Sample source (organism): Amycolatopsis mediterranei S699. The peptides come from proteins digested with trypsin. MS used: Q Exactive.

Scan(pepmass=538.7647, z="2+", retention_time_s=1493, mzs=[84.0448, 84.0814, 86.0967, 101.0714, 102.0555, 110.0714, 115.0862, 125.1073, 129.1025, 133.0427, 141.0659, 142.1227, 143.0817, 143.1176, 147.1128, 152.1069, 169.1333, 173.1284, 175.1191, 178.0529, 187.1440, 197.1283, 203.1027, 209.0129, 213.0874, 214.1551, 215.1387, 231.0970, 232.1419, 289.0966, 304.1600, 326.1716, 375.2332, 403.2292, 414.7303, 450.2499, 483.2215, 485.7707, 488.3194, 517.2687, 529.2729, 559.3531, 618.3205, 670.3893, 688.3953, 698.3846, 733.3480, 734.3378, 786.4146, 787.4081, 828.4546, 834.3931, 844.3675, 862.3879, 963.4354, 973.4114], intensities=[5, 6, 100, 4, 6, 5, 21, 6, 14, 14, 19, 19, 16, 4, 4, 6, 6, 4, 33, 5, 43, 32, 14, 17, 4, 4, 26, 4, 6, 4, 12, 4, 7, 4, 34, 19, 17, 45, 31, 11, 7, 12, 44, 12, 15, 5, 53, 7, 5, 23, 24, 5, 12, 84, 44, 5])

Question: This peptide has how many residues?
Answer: The peptide has 9 residues.

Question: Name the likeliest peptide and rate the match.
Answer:
1. LTEDTNVER [0.99]

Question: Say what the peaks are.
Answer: imm. E-H2O (84.04), imm. L/I (86.10), imm. E (102.06), y1 (175.12), a2 (187.14), b2-H2O (197.13), int(TE-CO) (203.10), int(TE-H2O) (213.09), b2 (215.14), int(TE) (231.10), y2 (304.16), b3-H2O (326.17), y3 (403.23), y4 (517.27), y5 (618.32), y6 (733.35), y7 (862.39), y8 (963.44)

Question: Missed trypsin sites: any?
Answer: Count: 0.

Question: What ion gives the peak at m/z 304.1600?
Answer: The m/z 304.1600 peak is y2, meaning the last 2 residues (ER), charge 1+.

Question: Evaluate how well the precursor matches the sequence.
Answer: The theoretical m/z is 538.7646, which gives an error of +0.3 ppm.